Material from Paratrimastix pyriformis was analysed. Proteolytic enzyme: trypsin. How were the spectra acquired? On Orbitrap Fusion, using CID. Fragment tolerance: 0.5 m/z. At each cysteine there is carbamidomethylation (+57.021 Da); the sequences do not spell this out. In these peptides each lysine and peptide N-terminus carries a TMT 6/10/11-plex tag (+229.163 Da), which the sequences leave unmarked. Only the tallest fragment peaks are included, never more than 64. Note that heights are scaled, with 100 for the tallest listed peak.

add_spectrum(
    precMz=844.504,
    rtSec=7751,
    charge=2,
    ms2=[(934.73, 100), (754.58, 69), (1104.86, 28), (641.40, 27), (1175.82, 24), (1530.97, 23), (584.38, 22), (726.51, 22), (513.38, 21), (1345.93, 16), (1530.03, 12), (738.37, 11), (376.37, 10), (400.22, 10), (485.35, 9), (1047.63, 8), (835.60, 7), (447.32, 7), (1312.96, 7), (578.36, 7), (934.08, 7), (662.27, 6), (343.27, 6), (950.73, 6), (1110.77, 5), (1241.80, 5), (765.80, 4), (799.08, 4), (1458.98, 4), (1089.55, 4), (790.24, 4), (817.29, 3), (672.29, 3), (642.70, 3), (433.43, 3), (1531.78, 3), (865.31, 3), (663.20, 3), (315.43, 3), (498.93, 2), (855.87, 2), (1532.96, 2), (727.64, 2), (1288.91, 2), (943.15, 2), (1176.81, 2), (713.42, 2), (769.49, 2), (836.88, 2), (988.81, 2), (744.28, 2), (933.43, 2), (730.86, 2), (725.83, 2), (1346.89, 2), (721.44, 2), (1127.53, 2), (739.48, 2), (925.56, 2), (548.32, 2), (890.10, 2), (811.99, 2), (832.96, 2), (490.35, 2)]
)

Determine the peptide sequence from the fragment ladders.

Precursor: m/z 844.504; charge: 2+; neutral mass: 1686.993 Da.

Reading the y ions from the C-terminus, with water plus a proton (19.018) as the start:
y1 376.37: +357.35 = K(+229.16)
y2 447.32: +70.95 = A
y3 578.36: +131.04 = M
y4 738.37: +160.01 = C(+57.02)
y6 934.73: +196.36 = maybe P + V; order not shown
y7 1047.63: +112.90 = L/I
y8 1104.86: +57.23 = G
y9 1175.82: +70.96 = A
y10 1288.91: +113.09 = L/I
y11 1345.93: +57.02 = G
Last y ion to whole peptide (MH+): 342.07 = L/I with the terminal +229.16

b ladder as read from the N-terminus, with a proton (1.007) as the base:
b1 343.27: +342.26 = L/I with the terminal +229.16
b2 400.22: +56.95 = G
b3 513.38: +113.16 = L/I
b4 584.38: +71.00 = A
b5 641.40: +57.02 = G
b6 754.58: +113.18 = L/I
b8 950.73: +196.15 = maybe P + V; order not shown
b9 1110.77: +160.04 = C(+57.02)
b10 1241.80: +131.03 = M
b11 1312.96: +71.16 = A
From the last b ion to the whole peptide (MH+, less water): 357.03 = K(+229.16)

Partial sequence: LGLAGL<gap 196.15>CMAK. L = Leu or Ile.

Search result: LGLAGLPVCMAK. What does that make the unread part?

The gap of 196.15 is PV, calculated 196.121.
Total: 1686.993 Da calculated, 1686.993 Da from the precursor.

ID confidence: confident
Ions assigned: 315.43 [a1], 343.27 [b1], 376.37 [y1], 400.22 [b2], 447.32 [y2], 485.35 [a3], 513.38 [b3], 578.36 [y3], 584.38 [b4], 641.40 [b5], 726.51 [a6], 738.37 [y4], 739.48 [y4 M+1], 754.58 [b6], 835.60 [prec-H2O^2], 934.73 [y6], 950.73 [b8], 1047.63 [y7], 1104.86 [y8], 1110.77 [b9], 1175.82 [y9], 1176.81 [y9 M+1], 1241.80 [b10], 1288.91 [y10], 1312.96 [b11], 1345.93 [y11], 1346.89 [y11 M+1]